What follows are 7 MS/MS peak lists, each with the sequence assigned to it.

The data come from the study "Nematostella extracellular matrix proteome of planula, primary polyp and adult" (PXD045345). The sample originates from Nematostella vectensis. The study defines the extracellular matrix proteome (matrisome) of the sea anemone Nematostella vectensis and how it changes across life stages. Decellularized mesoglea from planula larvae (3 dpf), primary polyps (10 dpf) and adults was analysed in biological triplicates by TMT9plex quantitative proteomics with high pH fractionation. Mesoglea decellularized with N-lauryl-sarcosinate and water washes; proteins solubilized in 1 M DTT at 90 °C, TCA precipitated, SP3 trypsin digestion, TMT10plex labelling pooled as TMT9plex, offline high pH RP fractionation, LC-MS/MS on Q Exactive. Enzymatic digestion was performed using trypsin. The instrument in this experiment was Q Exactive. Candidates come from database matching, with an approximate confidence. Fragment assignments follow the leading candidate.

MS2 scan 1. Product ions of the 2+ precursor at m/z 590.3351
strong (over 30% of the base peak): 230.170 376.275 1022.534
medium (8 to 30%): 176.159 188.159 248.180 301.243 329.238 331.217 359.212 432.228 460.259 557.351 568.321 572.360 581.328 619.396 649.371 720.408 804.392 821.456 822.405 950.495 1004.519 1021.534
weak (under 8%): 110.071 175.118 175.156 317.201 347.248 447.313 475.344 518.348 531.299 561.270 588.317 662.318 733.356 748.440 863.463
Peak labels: 376.275 y1 +K[TMT6plex] | 649.371 y4 +GTD | 720.408 y5 +A | 821.456 y6 +T | 359.212 b1 +[TMT6plex]-E | 460.259 b2 +T | 531.299 b3 +A | 588.317 b4 +G | 804.392 b6 +TD | 331.217 a1 | 581.328 precursor-18(2+) | 230.170 whole tag
Rank 1: [TMT6plex]-ETAGTDK[TMT6plex]
Confidence: 95%
Intensity explained: 45%
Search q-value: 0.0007
Precursor neutral mass: 1178.656 Da

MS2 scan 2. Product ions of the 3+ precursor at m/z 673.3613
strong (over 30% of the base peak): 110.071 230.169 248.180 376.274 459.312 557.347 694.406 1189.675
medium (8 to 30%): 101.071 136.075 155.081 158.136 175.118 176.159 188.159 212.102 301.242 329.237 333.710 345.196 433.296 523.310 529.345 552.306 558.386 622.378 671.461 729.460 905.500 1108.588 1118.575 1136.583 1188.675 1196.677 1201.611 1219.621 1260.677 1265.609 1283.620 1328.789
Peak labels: 376.274 y1 +K[TMT6plex] | 523.310 y2 +M[Oxidation] | 622.378 y3 +V | 329.237 b1 +[TMT6plex]-V | 557.347 b3 +LD | 694.406 b4 +H | 905.500 b7 +PGG | 1136.583 b10 +SGS | 1283.620 b11 +M[Oxidation] | 459.312 y2-64 | 671.461 y4-64 | 1260.677 y11-64 | 1118.575 b10-18 | 1219.621 b11-64 | 1265.609 b11-18 | 301.242 a1 | 1108.588 a10 | 155.081 PG internal | 212.102 PGG internal | 110.071 imm. H | 230.169 whole tag
Rank 1: [TMT6plex]-VLDHPGGSGSM[Oxidation]LVM[Oxidation]K[TMT6plex]
Confidence: 90%
Intensity explained: 69%
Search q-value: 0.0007
Precursor neutral mass: 2017.062 Da

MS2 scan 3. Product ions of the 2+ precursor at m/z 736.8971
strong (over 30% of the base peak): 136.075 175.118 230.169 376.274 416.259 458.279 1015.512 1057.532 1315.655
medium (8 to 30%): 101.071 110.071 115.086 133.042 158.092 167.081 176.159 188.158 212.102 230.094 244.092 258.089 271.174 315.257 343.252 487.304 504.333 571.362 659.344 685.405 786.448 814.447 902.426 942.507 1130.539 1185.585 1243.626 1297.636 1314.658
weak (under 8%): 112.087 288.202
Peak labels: 175.118 y1 +R | 288.202 y2 +I | 416.259 y3 +Q | 659.344 y5 +QD | 902.426 y7 +NE | 1015.512 y8 +L | 1130.539 y9 +D | 343.252 b1 +[TMT6plex]-L | 458.279 b2 +D | 571.362 b3 +L | 685.405 b4 +N | 814.447 b5 +E | 942.507 b6 +Q | 1057.532 b7 +D | 1185.585 b8 +Q | 158.092 y1-17 | 271.174 y2-17 | 315.257 a1 | 786.448 a5 | 244.092 NE internal | 101.071 imm. Q | 112.087 imm. R-17 | 230.169 whole tag
Rank 1: [TMT6plex]-LDLNEQDQIR
Confidence: 99%
Intensity explained: 57%
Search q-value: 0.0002
Precursor neutral mass: 1471.780 Da

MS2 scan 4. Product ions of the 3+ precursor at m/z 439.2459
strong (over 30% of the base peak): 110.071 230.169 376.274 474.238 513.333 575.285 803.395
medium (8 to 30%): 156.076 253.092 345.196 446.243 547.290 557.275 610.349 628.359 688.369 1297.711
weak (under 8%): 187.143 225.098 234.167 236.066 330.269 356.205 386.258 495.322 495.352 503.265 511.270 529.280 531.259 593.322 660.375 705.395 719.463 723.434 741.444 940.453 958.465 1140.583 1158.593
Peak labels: 376.274 y1 +K[TMT6plex] | 513.333 y2 +H | 628.359 y3 +D | 741.444 y4 +L | 345.196 b1 +[TMT6plex]-D | 474.238 b2 +E | 575.285 b3 +T | 688.369 b4 +L | 803.395 b5 +D | 940.453 b6 +H | 495.322 y2-18 | 610.349 y3-18 | 723.434 y4-18 | 557.275 b3-18 | 446.243 a2 | 547.290 a3 | 660.375 a4 | 225.098 DH-28 internal | 253.092 DH internal | 110.071 imm. H | 230.169 whole tag
Rank 1: [TMT6plex]-DETLDHK[TMT6plex]
Confidence: 99%
Intensity explained: 86%
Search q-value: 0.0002
Precursor neutral mass: 1314.716 Da

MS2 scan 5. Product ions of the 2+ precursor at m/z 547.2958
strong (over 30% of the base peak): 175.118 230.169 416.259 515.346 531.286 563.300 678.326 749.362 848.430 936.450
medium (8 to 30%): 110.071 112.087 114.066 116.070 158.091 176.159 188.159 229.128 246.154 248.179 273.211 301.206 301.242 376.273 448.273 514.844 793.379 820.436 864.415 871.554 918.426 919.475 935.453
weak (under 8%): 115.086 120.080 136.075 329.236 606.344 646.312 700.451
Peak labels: 175.118 y1 +R | 246.154 y2 +A | 416.259 y4 +AV | 531.286 y5 +D | 646.312 y6 +D | 793.379 y7 +F | 301.206 b1 +[TMT6plex]-A | 448.273 b2 +F | 563.300 b3 +D | 678.326 b4 +D | 749.362 b5 +A | 848.430 b6 +V | 919.475 b7 +A | 158.091 y1-17 | 229.128 y2-17 | 273.211 a1 | 820.436 a6 | 112.087 imm. R-17 | 120.080 imm. F | 230.169 whole tag
Rank 1: [TMT6plex]-AFDDAVAR
Confidence: 99%
Intensity explained: 64%
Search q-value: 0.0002
Precursor neutral mass: 1092.577 Da

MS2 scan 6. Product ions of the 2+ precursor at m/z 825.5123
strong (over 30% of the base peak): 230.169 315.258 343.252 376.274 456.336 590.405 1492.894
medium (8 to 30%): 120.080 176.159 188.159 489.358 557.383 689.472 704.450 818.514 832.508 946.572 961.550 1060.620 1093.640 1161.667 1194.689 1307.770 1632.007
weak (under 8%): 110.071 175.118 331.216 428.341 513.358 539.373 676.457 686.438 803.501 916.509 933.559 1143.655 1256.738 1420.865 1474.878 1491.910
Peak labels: 376.274 y1 +K[TMT6plex] | 489.358 y2 +I | 590.405 y3 +T | 689.472 y4 +V | 818.514 y5 +E | 946.572 y6 +Q | 1093.640 y7 +F | 1194.689 y8 +T | 1307.770 y9 +L | 343.252 b1 +[TMT6plex]-I | 456.336 b2 +L | 557.383 b3 +T | 704.450 b4 +F | 832.508 b5 +Q | 961.550 b6 +E | 1060.620 b7 +V | 1161.667 b8 +T | 539.373 b3-18 | 686.438 b4-18 | 1143.655 b8-18 | 1256.738 b9-18 | 315.258 a1 | 428.341 a2 | 676.457 a4 | 933.559 a6 | 120.080 imm. F | 230.169 whole tag
Rank 1: [TMT6plex]-ILTFQEVTIK[TMT6plex]
Confidence: 99%
Intensity explained: 83%
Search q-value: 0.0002
Precursor neutral mass: 1649.010 Da

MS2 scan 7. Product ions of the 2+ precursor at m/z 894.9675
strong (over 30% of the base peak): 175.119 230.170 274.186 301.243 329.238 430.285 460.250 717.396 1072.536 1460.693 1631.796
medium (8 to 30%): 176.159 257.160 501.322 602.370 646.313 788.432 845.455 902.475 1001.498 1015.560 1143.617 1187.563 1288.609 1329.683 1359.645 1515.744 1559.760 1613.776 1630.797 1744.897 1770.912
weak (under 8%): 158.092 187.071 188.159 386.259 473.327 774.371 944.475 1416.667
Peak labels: 175.119 y1 +R | 274.186 y2 +V | 460.250 y4 +GE | 646.313 y6 +GE | 774.371 y7 +Q | 944.475 y9 +GL | 1001.498 y10 +G | 1072.536 y11 +A | 1187.563 y12 +D | 1288.609 y13 +T | 1359.645 y14 +A | 1460.693 y15 +T | 329.238 b1 +[TMT6plex]-V | 430.285 b2 +T | 501.322 b3 +A | 602.370 b4 +T | 717.396 b5 +D | 788.432 b6 +A | 845.455 b7 +G | 902.475 b8 +G | 1015.560 b9 +L | 1143.617 b10 +Q | 1329.683 b12 +GE | 1515.744 b14 +GE | 158.092 y1-17 | 257.160 y2-17 | 301.243 a1 | 473.327 a3 | 187.071 DA internal | 230.170 whole tag
Rank 1: [TMT6plex]-VTATDAGGLQGEGEVR
Confidence: 99%
Intensity explained: 83%
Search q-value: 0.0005
Precursor neutral mass: 1787.920 Da